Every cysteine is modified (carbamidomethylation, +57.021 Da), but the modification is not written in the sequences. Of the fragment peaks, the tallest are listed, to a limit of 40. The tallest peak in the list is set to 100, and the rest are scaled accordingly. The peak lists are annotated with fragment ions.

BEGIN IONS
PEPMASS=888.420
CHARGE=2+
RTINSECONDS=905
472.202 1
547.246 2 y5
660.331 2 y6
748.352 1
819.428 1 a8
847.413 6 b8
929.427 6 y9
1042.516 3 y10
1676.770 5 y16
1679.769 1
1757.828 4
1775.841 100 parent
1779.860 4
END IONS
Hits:
1) VPGTESYLPGDINNDGK 90%
Modified residues: none
Matched intensity: 92%
Bonds covered: 5 of 16
Source protein: Glycoside hydrolase family 31 (Amuc_1008, B2UQU9)
Observed mass: 1774.825 Da
Residues the ladder does not order: P2-Y7, P9-D11, N13-K17

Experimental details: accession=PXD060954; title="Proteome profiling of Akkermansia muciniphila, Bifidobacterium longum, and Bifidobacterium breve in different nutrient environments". In terms of species, the sample is from Akkermansia muciniphila ATCC BAA-835. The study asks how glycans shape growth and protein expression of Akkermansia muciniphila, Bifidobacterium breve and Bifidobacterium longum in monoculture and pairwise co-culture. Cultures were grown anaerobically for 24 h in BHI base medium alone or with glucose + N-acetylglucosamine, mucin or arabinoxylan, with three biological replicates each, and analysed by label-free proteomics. Experimental condition: strain: ATCC BAA-835; treatment: monoculture; medium: BHI base medium; material: cell pellet; time: 24 h. The enzyme used for digestion was trypsin. Measured on timsTOF Pro.